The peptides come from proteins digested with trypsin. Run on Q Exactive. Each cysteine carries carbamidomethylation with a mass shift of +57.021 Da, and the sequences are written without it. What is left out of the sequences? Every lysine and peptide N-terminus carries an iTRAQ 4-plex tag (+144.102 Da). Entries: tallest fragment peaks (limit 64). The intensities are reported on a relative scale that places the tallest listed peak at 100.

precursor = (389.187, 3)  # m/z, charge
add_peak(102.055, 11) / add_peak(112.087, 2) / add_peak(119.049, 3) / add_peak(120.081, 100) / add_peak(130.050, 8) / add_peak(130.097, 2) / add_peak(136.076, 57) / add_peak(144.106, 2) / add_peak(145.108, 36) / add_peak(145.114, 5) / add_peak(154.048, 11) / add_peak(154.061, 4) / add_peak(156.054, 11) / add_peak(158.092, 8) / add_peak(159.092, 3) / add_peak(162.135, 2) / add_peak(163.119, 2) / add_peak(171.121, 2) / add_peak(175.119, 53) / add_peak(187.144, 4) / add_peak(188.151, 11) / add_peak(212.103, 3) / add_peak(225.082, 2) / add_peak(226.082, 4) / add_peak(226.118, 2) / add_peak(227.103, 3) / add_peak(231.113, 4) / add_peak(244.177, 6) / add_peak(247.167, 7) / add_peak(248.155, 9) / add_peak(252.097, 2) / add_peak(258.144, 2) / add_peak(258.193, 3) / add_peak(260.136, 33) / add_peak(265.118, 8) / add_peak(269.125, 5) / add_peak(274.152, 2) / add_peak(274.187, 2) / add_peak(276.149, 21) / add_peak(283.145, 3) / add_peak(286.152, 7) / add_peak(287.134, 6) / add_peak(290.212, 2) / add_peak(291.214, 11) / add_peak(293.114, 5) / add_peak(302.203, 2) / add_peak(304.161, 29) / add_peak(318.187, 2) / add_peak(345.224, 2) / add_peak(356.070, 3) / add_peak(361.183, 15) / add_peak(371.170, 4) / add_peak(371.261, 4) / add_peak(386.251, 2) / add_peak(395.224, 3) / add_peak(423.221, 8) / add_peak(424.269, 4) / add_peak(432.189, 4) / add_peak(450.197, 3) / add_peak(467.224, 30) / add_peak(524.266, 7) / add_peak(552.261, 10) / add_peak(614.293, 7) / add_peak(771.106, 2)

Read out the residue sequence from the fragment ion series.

The precursor has m/z 389.187 and charge 3+, which gives a neutral mass of 1164.539 Da.

y series | from C-terminus | start H2O + H+ (19.018):
y1 175.119: +156.101 = R
y2 304.161: +129.042 = E
y3 467.224: +163.063 = Y
y4 614.293: +147.069 = F
Intact peptide (MH+) less the final y ion: 551.25 = an unresolved gap

b series | from N-terminus | start H+ (1.007):
b1 276.149: +275.142 = M with the terminal +144.10
b2 423.221: +147.072 = F
b3 552.261: +129.040 = E

MFEFYER matches; calculated mass 1164.540 Da.

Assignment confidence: very high, 99%
Assigned peaks:
102.055 immonium E
112.087 immonium R-NH3
120.081 immonium F
136.076 immonium Y
145.108 cleaved tag
158.092 y1-NH3+
175.119 y1+
248.155 a1+
265.118 internal-YE-CO
276.149 b1+
286.152 y2-H2O+
287.134 y2-NH3+
293.114 internal-YE
304.161 y2+
395.224 a2+
423.221 b2+
450.197 y3-NH3+
467.224 y3+
524.266 a3+
552.261 b3+
614.293 y4+